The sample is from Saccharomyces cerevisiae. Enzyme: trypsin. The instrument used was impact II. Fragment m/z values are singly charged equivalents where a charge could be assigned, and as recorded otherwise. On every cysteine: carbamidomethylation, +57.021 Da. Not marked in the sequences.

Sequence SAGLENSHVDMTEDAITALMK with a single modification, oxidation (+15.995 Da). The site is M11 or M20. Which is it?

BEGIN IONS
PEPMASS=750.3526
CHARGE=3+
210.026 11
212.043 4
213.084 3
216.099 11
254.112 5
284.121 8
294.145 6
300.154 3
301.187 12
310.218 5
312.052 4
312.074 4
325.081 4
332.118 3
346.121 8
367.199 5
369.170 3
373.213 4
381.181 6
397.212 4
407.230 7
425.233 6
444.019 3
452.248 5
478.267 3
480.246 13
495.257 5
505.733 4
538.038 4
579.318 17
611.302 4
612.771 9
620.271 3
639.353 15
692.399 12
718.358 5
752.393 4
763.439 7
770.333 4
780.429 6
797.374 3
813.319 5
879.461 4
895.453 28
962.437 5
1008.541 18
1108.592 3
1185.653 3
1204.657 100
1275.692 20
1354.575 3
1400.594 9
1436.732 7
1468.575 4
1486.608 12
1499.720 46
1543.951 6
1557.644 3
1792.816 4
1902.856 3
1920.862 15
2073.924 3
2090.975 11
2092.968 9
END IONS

y5 at 579.318, y6 at 692.399 and b14 at 1486.608: consistent with M20, not with M11. The modified site is M20, giving SAGLENSHVDMTEDAITALM(+15.99)K.

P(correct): 99%
Assigned peaks:
- y5, 579.318
- y17, 1920.862
- b14, 1486.608
- y6, 692.399
- y19, 2090.975
- b3, 216.099
- b12-18^2, 612.771
- internal TED, 346.121
- y7, 763.439
- y3, 407.230
- y2, 294.145
- y9-18^2, 495.257
- b10^2, 505.733
- b15-18^2, 770.333
- y7-18^2, 373.213
- b14-18, 1468.575
- y11-18^2, 611.302
- y4, 478.267
- b15, 1557.644
- y17-18, 1902.856
- y19-17, 2073.924
- internal GLE, 300.154
- b13-17, 1354.575